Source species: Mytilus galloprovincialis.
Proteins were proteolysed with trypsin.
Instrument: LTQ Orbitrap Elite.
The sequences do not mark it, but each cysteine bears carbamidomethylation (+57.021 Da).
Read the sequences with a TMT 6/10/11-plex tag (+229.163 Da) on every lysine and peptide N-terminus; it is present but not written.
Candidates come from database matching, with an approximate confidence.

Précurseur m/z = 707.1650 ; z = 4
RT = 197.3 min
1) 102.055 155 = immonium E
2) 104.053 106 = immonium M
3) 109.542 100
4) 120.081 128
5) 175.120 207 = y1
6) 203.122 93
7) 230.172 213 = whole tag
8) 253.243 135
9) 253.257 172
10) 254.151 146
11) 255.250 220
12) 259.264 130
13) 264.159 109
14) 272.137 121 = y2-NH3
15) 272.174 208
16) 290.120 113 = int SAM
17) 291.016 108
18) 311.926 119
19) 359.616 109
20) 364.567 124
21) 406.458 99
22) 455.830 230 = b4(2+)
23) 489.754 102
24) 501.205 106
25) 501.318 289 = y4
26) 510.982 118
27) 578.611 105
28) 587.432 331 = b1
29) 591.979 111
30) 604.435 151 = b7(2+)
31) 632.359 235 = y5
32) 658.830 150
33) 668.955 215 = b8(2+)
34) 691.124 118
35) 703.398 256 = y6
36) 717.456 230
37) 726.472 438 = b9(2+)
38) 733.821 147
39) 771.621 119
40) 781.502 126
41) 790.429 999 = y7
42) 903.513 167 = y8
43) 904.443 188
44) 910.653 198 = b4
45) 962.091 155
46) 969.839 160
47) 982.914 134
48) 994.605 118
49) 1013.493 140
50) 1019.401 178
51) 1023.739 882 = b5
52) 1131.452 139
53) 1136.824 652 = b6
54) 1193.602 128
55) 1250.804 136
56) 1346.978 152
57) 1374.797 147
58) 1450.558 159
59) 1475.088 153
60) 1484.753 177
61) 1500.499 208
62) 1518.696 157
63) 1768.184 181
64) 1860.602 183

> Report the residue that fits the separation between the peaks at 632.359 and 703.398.
The distance between the peaks is 71.039, which fits the residue mass of alanine (A), 71.037.

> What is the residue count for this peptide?
A total of 22 residues.

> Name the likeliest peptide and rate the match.
KPLLIIAEDVDGEALSAMVLNR
Probability: 99%
Runners-up: none

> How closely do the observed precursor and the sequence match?
Theoretical m/z = 707.1607, thus error = +6.0 ppm.

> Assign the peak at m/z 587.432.
m/z 587.432: b1, the first residue (K), charge 1+.

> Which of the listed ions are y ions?
y1, y4, y5, y6, y7 and y8.

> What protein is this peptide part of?
Chaperonin GroEL (MGAL_10B065034, A0A8B6GSX9), residues 267 to 288.